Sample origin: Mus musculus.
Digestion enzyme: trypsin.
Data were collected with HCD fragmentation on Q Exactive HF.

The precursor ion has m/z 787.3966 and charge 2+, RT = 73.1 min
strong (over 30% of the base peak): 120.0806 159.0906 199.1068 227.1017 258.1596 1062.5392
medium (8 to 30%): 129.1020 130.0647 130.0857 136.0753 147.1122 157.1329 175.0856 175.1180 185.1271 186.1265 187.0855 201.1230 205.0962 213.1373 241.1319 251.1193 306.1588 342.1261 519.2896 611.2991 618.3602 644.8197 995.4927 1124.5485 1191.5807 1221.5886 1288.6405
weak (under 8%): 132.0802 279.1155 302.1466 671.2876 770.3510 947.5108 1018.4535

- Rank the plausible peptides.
  WVPEN(+0.98)SEIVWSVK (99%)

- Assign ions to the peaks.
  y1-18	129.10
y1-17	130.09
y1	147.11
immonium W	159.09
a2	258.16
int(PEN(+0.98))	342.13
y4	519.29
y5	618.36
y11^2	644.82
int(PEN(+0.98)SEI)	671.29
y8	947.51
y9	1062.54
y10	1191.58
y11	1288.64

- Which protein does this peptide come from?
  AP-1 complex subunit mu-1 (Ap1m1, P35585), residues 334 to 346.

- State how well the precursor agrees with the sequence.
  The calculated value is m/z 787.3985, and the resulting error is -2.4 ppm.

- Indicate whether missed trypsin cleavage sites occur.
  No.